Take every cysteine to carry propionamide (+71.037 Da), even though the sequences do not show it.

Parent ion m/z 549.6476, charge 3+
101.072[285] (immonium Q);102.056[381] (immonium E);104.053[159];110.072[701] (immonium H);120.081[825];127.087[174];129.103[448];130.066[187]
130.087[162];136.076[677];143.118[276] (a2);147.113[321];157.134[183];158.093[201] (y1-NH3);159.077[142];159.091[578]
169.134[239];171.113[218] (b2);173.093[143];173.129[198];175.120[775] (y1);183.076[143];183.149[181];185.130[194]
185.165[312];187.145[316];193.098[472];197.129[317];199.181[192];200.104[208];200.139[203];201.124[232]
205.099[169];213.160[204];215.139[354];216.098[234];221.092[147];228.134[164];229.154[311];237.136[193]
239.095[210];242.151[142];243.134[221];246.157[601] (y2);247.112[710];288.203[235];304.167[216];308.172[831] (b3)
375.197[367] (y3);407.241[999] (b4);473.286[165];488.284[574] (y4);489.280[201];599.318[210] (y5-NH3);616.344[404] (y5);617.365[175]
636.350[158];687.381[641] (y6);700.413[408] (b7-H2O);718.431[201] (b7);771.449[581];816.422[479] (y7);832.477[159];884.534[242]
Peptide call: AVHVPLTLEAQLEAR
Confidence in the match: 99%
Modifications: none
Chemical formula: C73H123N21O22
Calculated mass: 1645.9152 Da
Error: +3.5 ppm
Share of listed intensity explained: 41%
Bonds covered: 11 of 14
Neutral mass: 1645.921 Da

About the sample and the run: Peptides were produced with trypsin as the protease. Note that the instrument was Q Exactive.